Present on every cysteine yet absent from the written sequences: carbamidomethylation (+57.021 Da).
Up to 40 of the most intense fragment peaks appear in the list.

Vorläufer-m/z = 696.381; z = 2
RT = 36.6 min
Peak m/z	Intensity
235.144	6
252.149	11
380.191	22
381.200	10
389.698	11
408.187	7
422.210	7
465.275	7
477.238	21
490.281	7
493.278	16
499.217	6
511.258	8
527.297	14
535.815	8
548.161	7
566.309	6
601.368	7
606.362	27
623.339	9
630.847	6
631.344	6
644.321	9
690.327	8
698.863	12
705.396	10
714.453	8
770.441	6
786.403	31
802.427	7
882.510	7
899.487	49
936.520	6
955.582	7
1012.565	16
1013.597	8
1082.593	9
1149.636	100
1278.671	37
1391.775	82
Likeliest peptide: IEHLLYLAEYK - almost certain
Modified residues: none | Chemical formula: C67H102N14O18 | Backbone bonds with an ion: 8 of 10 | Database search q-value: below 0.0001 | Order taken from the database: A8-E9, Y10-K11
Ions assigned:
380.191  b3
477.238  internal-YLAE
493.278  b4
527.297  internal-HLLY
566.309  y9-H2O++
606.362  b5
623.339  y5
786.403  y6
882.510  b7
899.487  y7
1012.565  y8
1082.593  b9
1149.636  y9
1278.671  y10

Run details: The sample under study is from Brucella abortus. Sample conditions: material: cell lysate; extract: Strep-tag affinity pull-down of MpcA (MagStrep XT beads). For digestion, trypsin was used. Note that the instrument was timsTOF Pro.